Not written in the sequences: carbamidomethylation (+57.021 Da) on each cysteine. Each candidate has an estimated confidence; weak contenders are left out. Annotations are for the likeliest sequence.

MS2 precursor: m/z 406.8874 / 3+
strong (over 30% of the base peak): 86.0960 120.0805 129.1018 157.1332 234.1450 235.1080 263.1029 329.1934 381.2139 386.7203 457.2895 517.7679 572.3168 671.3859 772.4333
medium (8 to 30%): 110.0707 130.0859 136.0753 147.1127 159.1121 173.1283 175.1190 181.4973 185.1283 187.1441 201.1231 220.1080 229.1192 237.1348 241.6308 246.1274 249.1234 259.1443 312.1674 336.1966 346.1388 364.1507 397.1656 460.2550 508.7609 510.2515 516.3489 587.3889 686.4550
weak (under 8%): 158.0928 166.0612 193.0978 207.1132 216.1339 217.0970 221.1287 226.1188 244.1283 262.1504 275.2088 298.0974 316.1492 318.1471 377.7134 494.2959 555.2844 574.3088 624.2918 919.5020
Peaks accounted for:
  175.1190 y1 +R
  329.1934 y3 +PG
  457.2895 y4 +K
  572.3168 y5 +D
  671.3859 y6 +V
  336.1966 y6++
  772.4333 y7 +T
  386.7203 y7++
  919.5020 y8 +F
  460.2550 y8++
  517.7679 y9++ +D
  574.3088 y10++ +L
  185.1283 b2 +AL
  158.0928 y1-NH3
  312.1674 y3-NH3
  555.2844 y5-NH3
  377.7134 y7-H2O++
  508.7609 y9-H2O++
  157.1332 a2
  173.1283 internal TV-CO
  201.1231 internal TV
  216.1339 internal DK-CO
  221.1287 internal FT-CO
  229.1192 internal LD
  235.1080 internal DF-CO
  244.1283 internal DK
  249.1234 internal FT
  263.1029 internal DF
  316.1492 internal TVD
  346.1388 internal DFT-H2O
  364.1507 internal DFT
  86.0960 imm(L/I)
  120.0805 imm(F)
Best hit: ALDFTVDKPGR
Assignment confidence: 99%
Modified residues: none | Error: -0.1 ppm | Explained intensity: 71% | Bonds covered: 9 of 10 | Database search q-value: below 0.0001 | Protein: isocitrate dehydrogenase (NADP(+)) (TGME49_266760, A0A125YV86) | Location: 319-329 | Observed mass: 1217.640 Da
Further peaks fit a co-eluting peptide: VHCLNTLFSK, 3+, precursor 406.88. Ions: y1 147.1127, y2 234.1450, b2 237.1348, y3 381.2139, b3 397.1656, y4 494.2959, b4 510.2515, b5 624.2918

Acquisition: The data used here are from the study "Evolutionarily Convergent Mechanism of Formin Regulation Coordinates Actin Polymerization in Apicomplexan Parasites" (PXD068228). Sample species: Toxoplasma gondii ME49. Conditions of this sample: strain: ME49; extract: in-gel tryptic digest. The digest was prepared with trypsin. Run on Orbitrap Eclipse.